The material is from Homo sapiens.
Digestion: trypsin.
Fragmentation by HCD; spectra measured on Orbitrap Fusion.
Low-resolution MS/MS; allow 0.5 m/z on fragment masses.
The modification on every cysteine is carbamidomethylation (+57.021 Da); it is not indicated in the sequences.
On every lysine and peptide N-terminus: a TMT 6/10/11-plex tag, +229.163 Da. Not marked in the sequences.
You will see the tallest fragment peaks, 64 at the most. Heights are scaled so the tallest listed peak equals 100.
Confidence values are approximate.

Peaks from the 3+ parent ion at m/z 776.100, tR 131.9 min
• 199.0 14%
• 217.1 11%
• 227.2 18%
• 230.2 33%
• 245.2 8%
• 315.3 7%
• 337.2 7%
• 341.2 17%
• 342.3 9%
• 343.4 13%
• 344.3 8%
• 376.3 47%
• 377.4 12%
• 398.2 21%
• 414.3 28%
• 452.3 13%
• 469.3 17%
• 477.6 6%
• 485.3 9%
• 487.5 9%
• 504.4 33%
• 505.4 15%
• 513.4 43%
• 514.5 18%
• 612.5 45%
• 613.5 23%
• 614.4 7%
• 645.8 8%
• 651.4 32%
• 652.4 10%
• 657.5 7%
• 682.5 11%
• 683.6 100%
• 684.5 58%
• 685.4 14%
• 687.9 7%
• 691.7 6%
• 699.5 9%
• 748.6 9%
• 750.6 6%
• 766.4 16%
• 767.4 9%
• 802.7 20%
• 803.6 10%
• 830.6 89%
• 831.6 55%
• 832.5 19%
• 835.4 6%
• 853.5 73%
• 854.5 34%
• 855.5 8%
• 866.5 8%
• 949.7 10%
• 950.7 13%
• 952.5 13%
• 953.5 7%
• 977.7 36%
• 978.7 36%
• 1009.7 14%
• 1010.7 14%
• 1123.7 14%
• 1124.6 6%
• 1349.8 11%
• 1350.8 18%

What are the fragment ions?
y1 (376.3), y2 (504.4), y3 (651.4), y4 (766.4), y5 (853.5), y6 (952.5), y7 (1009.7), y8 (1123.7), y10 (1349.8), b1 (343.4), b2 (414.3), b3 (513.4), b4 (612.5), b5 (683.6), b6 (830.6), b7 (977.7), b11^2+ (687.9), y5-H2O (835.4), a1 (315.3), a3 (485.3), a7 (949.7), y1 iso1 (377.4), y2 iso1 (505.4), b3 iso1 (514.5), b4 iso1 (613.5), y3 iso1 (652.4), b5 iso1 (684.5), y4 iso1 (767.4), b6 iso1 (831.6), y5 iso1 (854.5), y6 iso1 (953.5), y8 iso1 (1124.6)

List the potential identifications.
IAVVAFFPENGVSDFQK [99%]

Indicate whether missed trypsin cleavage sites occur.
No, none.

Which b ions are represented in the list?
b1, b2, b3, b4, b5, b6, b7 and b11.